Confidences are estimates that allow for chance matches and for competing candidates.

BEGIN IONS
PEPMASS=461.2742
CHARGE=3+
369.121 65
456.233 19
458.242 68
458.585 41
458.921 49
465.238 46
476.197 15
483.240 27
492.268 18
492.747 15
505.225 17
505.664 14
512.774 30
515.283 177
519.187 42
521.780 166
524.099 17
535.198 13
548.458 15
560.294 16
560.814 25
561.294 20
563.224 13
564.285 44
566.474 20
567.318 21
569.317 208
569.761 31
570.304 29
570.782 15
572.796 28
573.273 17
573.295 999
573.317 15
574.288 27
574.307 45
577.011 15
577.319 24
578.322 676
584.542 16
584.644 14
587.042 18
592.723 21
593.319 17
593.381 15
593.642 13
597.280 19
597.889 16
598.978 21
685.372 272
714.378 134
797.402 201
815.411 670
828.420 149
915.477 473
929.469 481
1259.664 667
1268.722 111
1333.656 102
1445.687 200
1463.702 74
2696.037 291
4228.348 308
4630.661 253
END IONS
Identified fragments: 456.233 y8-H2O++, 465.238 y8++, 512.774 y9-H2O++, 521.780 y9++, 560.294 y5-NH3, 569.317 y10-H2O++, 577.319 y5, 578.322 y10++, 714.378 y6, 828.420 y7, 929.469 y8, 1268.722 y11
Candidates:
1) LLILTNHTEISK - confident
Calculated monoisotopic mass: 1380.7977 Da | Precursor mass error: +2.2 ppm | Protein match: inorganic diphosphatase (ppaC, Q18D73) | Organism: Clostridioides difficile

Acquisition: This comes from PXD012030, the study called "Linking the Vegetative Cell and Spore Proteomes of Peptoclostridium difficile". Taxon: Clostridioides difficile 630. Sample details: strain: 630; method: 15N metabolic labelling; ZIC-HILIC fractionation; nanoLC FT-ICR MS/MS. Digestion protease: trypsin.